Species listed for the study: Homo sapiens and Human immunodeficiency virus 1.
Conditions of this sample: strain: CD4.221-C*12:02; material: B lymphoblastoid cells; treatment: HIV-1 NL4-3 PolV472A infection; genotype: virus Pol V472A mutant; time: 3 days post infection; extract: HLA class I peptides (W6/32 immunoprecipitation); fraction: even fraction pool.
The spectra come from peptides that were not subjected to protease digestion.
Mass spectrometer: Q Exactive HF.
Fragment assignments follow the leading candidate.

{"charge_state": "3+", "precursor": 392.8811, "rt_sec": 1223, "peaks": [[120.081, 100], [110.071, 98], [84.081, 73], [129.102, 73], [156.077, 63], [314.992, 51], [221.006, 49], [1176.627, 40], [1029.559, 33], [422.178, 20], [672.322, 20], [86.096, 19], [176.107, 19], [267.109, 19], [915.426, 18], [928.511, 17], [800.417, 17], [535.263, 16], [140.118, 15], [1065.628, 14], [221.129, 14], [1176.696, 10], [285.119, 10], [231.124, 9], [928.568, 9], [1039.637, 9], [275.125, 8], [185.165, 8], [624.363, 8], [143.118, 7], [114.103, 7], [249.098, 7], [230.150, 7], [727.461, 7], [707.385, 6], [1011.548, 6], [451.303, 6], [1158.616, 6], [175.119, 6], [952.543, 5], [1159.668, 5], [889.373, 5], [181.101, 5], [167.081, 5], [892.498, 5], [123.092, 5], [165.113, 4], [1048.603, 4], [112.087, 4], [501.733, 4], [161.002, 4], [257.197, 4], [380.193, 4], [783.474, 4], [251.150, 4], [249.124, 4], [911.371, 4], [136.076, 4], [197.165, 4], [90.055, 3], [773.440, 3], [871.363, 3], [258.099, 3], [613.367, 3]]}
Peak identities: 156.077: y1, 285.119: y2, 422.178: y3, 535.263: y4, 672.322: y5, 800.417: y6, 928.511: y7, 1029.559: y8, 249.124: b2, 267.109: y2-H2O, 1011.548: y8-H2O, 624.363: b5-H2O, 221.129: a2, 1176.627: parent, 230.150: TK internal, 251.150: HI internal, 257.197: KK internal, 380.193: IHE internal, 84.081: Imm-K-NH3, 86.096: Imm-L/I, 110.071: Imm-H, 120.081: Imm-F
Top hit: FTKKHIHEH
Match probability: 0.99
Other possibilities: none close
PTMs: none
Mass error: +1.3 ppm
Bond coverage: 8 of 8
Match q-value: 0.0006
From protein: Ubiquitin carboxyl-terminal hydrolase 22 (USP22, Q9UPT9)
Residues: 85-93
Protein's organism: Homo sapiens